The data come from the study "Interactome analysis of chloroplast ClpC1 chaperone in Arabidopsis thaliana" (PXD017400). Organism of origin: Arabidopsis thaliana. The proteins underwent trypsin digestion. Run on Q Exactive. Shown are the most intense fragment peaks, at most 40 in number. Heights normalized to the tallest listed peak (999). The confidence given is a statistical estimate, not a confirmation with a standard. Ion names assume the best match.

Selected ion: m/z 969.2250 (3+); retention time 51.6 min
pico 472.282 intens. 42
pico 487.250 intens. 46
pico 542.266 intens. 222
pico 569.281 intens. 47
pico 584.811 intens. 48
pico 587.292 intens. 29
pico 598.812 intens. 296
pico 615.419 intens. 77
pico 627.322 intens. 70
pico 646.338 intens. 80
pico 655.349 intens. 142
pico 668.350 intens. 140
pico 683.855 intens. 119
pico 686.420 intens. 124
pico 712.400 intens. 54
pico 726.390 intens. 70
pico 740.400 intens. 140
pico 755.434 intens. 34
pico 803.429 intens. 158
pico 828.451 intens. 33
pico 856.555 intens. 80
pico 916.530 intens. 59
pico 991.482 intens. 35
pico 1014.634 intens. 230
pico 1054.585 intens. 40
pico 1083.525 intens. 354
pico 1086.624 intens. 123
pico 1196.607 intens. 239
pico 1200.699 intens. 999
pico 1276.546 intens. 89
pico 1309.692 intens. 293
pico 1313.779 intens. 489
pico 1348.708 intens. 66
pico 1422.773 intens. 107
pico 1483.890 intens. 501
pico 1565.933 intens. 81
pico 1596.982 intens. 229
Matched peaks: 615.419 is y(5), 856.555 is y(8), 1014.634 is y(10), 1200.699 is y(12), 1313.779 is y(13), 1483.890 is y(15), 1596.982 is y(16), 569.281 is b(5), 668.350 is b(6), 1083.525 is b(10), 542.266 is b(10)²⁺, 1196.607 is b(11), 598.812 is b(11)²⁺, 1309.692 is b(12), 655.349 is b(12)²⁺, 1422.773 is b(13), 740.400 is b(14)²⁺, 646.338 is b(12)-H2O²⁺
Candidates, best first:
* LGHNFVGTEQILLGLIGEGTGIAAK[+57.0215]VLK (speculative)
Observed mass: 2904.653 Da